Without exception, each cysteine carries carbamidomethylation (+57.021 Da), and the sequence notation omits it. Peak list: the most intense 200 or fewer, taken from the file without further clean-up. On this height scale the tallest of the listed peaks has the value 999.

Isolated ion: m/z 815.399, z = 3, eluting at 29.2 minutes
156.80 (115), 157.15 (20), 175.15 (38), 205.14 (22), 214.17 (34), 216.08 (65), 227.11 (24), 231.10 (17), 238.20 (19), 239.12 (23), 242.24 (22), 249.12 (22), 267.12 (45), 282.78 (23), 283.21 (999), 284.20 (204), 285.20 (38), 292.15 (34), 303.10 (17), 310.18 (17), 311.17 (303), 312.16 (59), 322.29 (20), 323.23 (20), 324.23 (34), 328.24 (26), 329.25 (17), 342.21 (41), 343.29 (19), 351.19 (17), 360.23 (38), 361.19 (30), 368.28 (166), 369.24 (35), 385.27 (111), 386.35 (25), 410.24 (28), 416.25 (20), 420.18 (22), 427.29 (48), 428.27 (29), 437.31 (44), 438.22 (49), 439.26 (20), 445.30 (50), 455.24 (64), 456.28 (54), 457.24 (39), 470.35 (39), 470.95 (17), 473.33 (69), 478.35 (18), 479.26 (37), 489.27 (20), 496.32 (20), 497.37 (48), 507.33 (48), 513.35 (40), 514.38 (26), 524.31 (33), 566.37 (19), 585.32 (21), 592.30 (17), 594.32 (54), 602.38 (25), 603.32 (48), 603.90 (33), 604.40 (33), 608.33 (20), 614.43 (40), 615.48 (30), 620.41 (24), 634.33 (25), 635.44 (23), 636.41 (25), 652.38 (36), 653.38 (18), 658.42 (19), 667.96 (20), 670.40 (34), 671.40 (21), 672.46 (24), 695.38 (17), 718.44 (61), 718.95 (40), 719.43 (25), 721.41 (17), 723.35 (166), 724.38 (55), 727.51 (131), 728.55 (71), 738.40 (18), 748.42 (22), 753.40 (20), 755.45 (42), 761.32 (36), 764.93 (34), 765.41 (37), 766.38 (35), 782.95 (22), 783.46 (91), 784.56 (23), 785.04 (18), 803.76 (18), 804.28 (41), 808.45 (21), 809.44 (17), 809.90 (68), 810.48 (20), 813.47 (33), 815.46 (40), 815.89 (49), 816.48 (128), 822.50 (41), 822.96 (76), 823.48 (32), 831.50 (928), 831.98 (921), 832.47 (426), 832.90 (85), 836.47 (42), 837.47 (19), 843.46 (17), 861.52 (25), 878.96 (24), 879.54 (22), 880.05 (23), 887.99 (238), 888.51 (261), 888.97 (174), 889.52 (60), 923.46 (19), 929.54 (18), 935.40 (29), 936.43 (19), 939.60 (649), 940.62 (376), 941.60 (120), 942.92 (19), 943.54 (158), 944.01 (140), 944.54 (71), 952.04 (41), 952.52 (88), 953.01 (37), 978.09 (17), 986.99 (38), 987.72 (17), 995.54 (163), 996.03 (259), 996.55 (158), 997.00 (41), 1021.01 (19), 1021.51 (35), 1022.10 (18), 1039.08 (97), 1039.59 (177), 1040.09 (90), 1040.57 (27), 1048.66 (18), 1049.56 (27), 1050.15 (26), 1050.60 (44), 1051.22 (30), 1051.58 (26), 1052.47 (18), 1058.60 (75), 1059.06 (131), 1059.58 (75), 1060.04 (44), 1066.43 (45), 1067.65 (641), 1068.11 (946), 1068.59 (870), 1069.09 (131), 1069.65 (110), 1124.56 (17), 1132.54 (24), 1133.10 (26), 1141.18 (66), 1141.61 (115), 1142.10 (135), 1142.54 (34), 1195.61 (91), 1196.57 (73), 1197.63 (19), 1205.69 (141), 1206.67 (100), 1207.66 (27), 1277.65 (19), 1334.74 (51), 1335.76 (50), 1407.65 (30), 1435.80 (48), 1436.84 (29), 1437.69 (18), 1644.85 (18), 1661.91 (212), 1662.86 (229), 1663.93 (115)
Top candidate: YFGSSQLPETEHEPDLTQPLR
Chance of being right: 0.99
Modifications: none
Elemental formula: C108H162N28O37
Cleavages seen: 18 of 20
Organism: Nitrosopumilus maritimus
Neutral mass: 2443.175 Da
Order not shown by the fragments: P14-D15, P19-L20
Identified fragments: 175.15 [y1] | 283.21 [a2] | 311.17 [b2] | 368.28 [b3 or y3-NH3] | 385.27 [y3] | 386.35 [y3 isotope] | 455.24 [b4] | 513.35 [y4] | 524.31 [b5-H2O] | 614.43 [y5] | 652.38 [b6-H2O] | 653.38 [b6-H2O isotope] | 670.40 [b6] | 718.44 [y12++] | 727.51 [y6] | 728.55 [y6 isotope] | 753.40 [b13++] | 765.41 [b7-H2O] | 782.95 [y13++] | 783.46 [b7] | 784.56 [b7 isotope] | 831.50 [y14++] | 887.99 [y15++] | 939.60 [y8] | 940.62 [y8 isotope] | 952.04 [y16++] | 995.54 [y17++] | 1039.08 [y18++] | 1050.60 [y9-H2O] | 1067.65 [y19++] | 1068.59 [y9] | 1141.18 [y20++] | 1205.69 [y10] | 1206.67 [y10 isotope] | 1334.74 [y11] | 1335.76 [y11 isotope] | 1435.80 [y12] | 1436.84 [y12 isotope] | 1661.91 [y14] | 1662.86 [y14 isotope]

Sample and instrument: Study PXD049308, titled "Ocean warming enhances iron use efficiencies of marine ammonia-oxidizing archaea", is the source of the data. Species of origin: Nitrosopumilus maritimus SCM1. Recorded for this sample: strain: SCM1; material: whole cells; medium: trace metal clean medium with 1 mM ammonia. The peptides come from proteins digested with trypsin. The measurements were made on Orbitrap Fusion. Fragment m/z values are accurate only to about 0.5.